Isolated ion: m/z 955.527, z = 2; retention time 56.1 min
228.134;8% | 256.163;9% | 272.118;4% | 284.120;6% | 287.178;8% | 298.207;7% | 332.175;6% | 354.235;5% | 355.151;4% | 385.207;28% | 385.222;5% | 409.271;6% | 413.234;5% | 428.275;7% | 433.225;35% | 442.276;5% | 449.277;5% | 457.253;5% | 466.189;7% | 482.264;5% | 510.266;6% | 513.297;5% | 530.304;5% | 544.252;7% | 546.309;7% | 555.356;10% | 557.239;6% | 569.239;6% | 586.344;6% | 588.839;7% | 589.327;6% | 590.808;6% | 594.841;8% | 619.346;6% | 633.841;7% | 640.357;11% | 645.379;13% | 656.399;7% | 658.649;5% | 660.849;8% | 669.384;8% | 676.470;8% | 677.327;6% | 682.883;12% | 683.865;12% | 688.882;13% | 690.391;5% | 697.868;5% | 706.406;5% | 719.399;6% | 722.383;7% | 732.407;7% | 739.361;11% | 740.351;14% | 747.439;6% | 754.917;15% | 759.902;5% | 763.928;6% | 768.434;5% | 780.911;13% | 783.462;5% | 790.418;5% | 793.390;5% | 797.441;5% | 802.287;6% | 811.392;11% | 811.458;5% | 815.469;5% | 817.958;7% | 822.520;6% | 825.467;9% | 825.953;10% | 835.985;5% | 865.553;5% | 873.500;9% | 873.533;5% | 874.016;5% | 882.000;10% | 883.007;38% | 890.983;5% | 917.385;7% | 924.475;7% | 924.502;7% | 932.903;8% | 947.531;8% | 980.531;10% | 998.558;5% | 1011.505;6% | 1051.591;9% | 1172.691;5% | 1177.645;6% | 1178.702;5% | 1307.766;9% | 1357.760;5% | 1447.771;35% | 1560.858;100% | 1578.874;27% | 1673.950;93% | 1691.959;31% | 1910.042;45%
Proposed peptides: {"LAAEPADAALKDVVLTIAE": "firm"}
Modifications: none
Chemical formula: C85H144N20O29
Calculated mass: 1909.0408 Da
Matched intensity: 44%
Cleavages seen: 12 of 18
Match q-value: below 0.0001
Protein: Fructose-1,6-bisphosphatase class 1 (fbp, Q9A8G9)
Specificity: one end was not made by the enzyme
Residues whose order the peaks leave open: L1-A3, D7-A8, A9-K11, D12-V13
Labelled peaks:
- y4, 433.225
- y5, 546.309
- y6, 645.379
- y11 2+, 586.344
- y13, 1357.760
- b3, 256.163
- b4, 385.207
- b5, 482.264
- b8, 739.361
- b11, 1051.591
- b14 2+, 682.883
- b16, 1578.874
- b17, 1691.959
- b18 2+, 882.000
- y15-NH3 2+, 754.917
- b16-H2O, 1560.858
- b17-H2O, 1673.950
- b18-NH3 2+, 873.500
- precursor, 1910.042

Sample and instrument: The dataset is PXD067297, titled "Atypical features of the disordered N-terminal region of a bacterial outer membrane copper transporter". Sample source (organism): Caulobacter vibrioides NA1000. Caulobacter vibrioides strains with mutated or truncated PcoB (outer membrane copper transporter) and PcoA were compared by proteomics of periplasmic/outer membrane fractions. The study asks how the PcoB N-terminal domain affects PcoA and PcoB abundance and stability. Periplasmic/OM extraction with Zwittergent, FASP digestion with trypsin or trypsin/Glu-C, nanoElute C18 column, timsTOF Pro PASEF, Mascot search. Enzyme used for proteolysis: trypsin. For these measurements the instrument was timsTOF Pro.